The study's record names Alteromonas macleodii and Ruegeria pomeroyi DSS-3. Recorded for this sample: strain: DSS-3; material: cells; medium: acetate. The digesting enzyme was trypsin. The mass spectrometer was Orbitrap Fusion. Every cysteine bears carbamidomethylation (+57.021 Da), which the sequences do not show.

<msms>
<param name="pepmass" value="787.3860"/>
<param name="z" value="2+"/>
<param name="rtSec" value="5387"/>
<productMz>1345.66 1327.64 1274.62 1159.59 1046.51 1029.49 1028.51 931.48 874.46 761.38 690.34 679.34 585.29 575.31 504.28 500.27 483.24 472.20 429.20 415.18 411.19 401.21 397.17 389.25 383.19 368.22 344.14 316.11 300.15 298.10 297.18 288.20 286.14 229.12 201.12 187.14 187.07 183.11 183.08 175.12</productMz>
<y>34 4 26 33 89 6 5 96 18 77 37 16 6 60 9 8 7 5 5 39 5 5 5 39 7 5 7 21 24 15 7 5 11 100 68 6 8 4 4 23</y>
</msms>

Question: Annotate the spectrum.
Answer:
  175.12 y1 +R
  288.20 y2 +I
  389.25 y3 +T
  504.28 y4 +D
  575.31 y5 +A
  690.34 y6 +D
  761.38 y7 +A
  874.46 y8 +L
  931.48 y9 +G
  1046.51 y10 +D
  1159.59 y11 +L
  1274.62 y12 +D
  1345.66 y13 +A
  229.12 b2 +VE
  300.15 b3 +A
  415.18 b4 +D
  1028.51 y10-18
  1029.49 y10-17
  1327.64 y13-18
  397.17 b4-18
  201.12 a2
  187.07 AD internal
  286.14 LDG internal
  298.10 EAD-18 internal
  316.11 EAD internal
  344.14 DLD internal
  429.20 EADL internal

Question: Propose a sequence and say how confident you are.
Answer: {"VEADLDGLADADTIR": "99%"}

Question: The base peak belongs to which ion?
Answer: mz=229.12; ion=b2; description=the first 2 residues (VE), charge 1+

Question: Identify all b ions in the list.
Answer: b2, b3 and b4.